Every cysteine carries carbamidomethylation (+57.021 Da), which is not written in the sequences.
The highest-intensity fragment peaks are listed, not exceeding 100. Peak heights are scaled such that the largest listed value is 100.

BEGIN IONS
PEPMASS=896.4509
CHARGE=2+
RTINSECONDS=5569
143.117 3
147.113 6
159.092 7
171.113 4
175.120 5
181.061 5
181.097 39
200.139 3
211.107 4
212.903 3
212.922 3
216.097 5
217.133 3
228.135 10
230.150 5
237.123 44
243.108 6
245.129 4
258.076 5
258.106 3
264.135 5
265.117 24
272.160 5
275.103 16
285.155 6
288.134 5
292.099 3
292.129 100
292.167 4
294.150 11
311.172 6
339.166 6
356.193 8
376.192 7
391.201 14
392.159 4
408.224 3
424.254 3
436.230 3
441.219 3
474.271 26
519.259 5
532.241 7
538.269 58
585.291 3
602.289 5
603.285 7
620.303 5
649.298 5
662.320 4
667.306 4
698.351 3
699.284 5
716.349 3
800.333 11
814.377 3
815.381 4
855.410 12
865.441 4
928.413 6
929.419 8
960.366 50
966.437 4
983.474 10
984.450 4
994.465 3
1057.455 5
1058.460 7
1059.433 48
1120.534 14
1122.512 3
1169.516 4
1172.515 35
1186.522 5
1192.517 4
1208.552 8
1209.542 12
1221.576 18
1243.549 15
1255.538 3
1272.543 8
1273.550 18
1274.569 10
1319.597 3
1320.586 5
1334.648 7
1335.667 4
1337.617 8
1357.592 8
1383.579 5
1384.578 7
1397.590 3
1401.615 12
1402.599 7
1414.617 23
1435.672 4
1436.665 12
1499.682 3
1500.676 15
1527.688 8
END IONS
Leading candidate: VATWLTHQGSFQGGFR (90%)
PTMs: none; Monoisotopic mass: 1790.8853 Da; Backbone bonds with an ion: 9 of 15; Order taken from the database: V1-A2, G9-Q12, G13-F15
Annotation:
- a2+, 143.117
- Imm-W, 159.092
- b2+, 171.113
- y1+, 175.120
- b3+, 272.160
- y4+, 436.230
- y11-H2O++, 602.289
- b13-H2O++, 698.351
- y8+, 855.410
- y9-NH3+, 966.437
- y9+, 983.474
- y10+, 1120.534
- y11+, 1221.576
- y12+, 1334.648
Likely also present: YQVQSQENFEPFM[Oxidation]K [z=2] - y1+ 147.113, b2+ 292.129, y2+ 294.150, b3+ 391.201, y3+ 441.219, b4+ 519.259, y4+ 538.269, y6+ 814.377, y12+ 1499.682

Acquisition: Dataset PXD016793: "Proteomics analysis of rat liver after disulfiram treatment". The sample was obtained from Rattus norvegicus. Experimental condition: strain: Sprague-Dawley; material: liver; treatment: none (standard diet alone); dose: 0 mg/kg body weight; medium: standard diet; time: 12 weeks. Protease used: trypsin. Mass spectrometer Q Exactive, fragmentation HCD.